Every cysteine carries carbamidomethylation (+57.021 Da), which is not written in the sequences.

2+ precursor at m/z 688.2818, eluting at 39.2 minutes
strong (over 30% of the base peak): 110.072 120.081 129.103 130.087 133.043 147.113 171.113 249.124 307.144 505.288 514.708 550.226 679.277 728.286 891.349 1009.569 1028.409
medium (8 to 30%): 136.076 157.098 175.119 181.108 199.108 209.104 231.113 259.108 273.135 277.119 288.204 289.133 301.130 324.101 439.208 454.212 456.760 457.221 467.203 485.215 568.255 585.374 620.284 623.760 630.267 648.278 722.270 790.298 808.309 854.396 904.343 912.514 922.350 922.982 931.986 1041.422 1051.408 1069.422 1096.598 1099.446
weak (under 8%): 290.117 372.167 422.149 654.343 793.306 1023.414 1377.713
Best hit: EFAHYCNFCK
How sure: firm
Chemical formula: C61H82N16O17S2 | Monoisotopic mass: 1374.5485 Da | Share of listed intensity explained: 76% | Backbone bonds with an ion: 9 of 9 | Source protein: Four and a half LIM domains protein 5 (FHL5, Q5TD97) | Precursor neutral mass: 1374.549 Da
Identified fragments: {"891.35": "y6", "110.07": "imm(H)", "514.71": "y7++", "307.14": "y2", "120.08": "imm(F)", "249.12": "a2", "129.10": "y1-H2O", "679.28": "parent-H2O++", "728.29": "y5", "147.11": "y1", "1028.41": "y7", "133.04": "imm(C(cam))", "130.09": "y1-NH3", "550.23": "y8++", "467.20": "b4-H2O", "485.22": "b4", "1099.45": "y8", "277.12": "b2", "922.35": "b7", "209.10": "int(AH)", "1069.42": "b8", "904.34": "b7-H2O", "457.22": "a4", "454.21": "y3", "1051.41": "b8-H2O", "568.26": "y4", "181.11": "int(AH-CO)", "648.28": "b5", "623.76": "y9++", "289.13": "y2-H2O", "630.27": "b5-H2O", "259.11": "b2-H2O", "620.28": "a5", "790.30": "b6-H2O", "301.13": "int(HY)", "136.08": "imm(Y)", "273.14": "int(HY-CO)", "808.31": "b6", "324.10": "int(YC)", "1041.42": "a8", "422.15": "int(CNF)", "290.12": "y2-NH3", "372.17": "int(AHY)"}
Apparently also in the isolation window: TPPSTTVGSHSPPETPVLTR [z=3] - y1 175.12, b2 199.11, y5 585.37, y8 912.51, y9 1009.57, y10 1096.60, y13 1377.71

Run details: This one is from Homo sapiens. Experimental condition: material: kidney tissue; method: LC-MS/MS, Q Exactive HF. Digestion enzyme: trypsin. Fragmentation technique: HCD.